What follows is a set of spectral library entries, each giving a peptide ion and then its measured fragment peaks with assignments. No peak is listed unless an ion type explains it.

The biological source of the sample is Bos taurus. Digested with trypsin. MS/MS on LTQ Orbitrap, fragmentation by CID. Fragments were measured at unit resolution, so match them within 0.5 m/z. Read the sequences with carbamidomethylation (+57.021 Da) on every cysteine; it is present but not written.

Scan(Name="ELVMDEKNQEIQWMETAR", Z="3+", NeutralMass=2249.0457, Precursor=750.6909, peakList=[(347.20, 145, "y3"), (458.40, 88, "y4-H2O"), (461.22, 86, "y7(2+)"), (476.35, 389, "y4"), (518.01, 75, "y8(2+)"), (535.30, 76, "b9-H2O(2+)"), (589.37, 71, "y5-H2O"), (599.98, 445, "b10-H2O(2+)"), (607.36, 684, "y5"), (608.66, 369, "b10(2+)"), (665.47, 270, "b11(2+)"), (793.52, 999, "y6"), (794.58, 253, "y6 13C"), (813.53, 337, "b13-H2O(2+)"), (822.46, 253, "b13(2+)"), (832.03, 169, "y13(2+)"), (888.31, 234, "b14(2+)"), (889.53, 400, "y14(2+)"), (904.54, 121, "y7-NH3"), (921.53, 865, "y7"), (922.64, 172, "y7 13C"), (952.53, 86, "b15(2+)"), (955.03, 516, "y15(2+)"), (1004.81, 660, "y16(2+)"), (1034.60, 207, "y8"), (1198.61, 290, "b10-H2O"), (1199.64, 87, "b10-H2O 13C"), (1216.69, 133, "b10"), (1329.63, 75, "b11"), (1439.76, 98, "b12-H2O")])
Estimated confidence: confident, 99%